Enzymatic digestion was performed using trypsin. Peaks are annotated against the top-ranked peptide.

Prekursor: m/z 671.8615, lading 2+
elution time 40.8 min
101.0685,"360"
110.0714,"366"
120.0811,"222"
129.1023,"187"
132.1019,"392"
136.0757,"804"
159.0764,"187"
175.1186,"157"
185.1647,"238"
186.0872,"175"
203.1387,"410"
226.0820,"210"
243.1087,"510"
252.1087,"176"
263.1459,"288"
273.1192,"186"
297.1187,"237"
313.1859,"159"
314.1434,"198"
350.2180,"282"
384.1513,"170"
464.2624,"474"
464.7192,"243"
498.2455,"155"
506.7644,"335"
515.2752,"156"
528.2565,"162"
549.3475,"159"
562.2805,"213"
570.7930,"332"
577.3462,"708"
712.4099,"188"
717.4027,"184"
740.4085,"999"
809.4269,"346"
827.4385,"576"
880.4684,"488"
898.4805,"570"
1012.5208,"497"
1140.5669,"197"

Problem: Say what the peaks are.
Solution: 110.0714 H immonium, 132.1019 y1, 136.0757 Y immonium, 159.0764 int(SA), 185.1647 a2, 186.0872 int(AN), 203.1387 y2, 243.1087 int(NQ), 252.1087 int(HN), 273.1192 int(SAN), 313.1859 y3-H2O, 314.1434 int(ANQ), 350.2180 b3, 464.2624 b4, 498.2455 b9-NH3++, 506.7644 b9++, 528.2565 int(HNLY), 549.3475 a5, 562.2805 b10-NH3++, 570.7930 b10++, 577.3462 b5, 712.4099 a6, 740.4085 b6, 809.4269 b7-H2O, 827.4385 b7, 880.4684 b8-H2O, 898.4805 b8, 1012.5208 b9

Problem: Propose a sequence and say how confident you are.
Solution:
* LVHNLYSANQAL	99%

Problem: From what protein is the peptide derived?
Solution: Importin N-terminal domain-containing protein (SMACR_03371, A0A8S8ZXC8), residues 1069 to 1080; the same sequence is also encoded elsewhere (other genes: 1).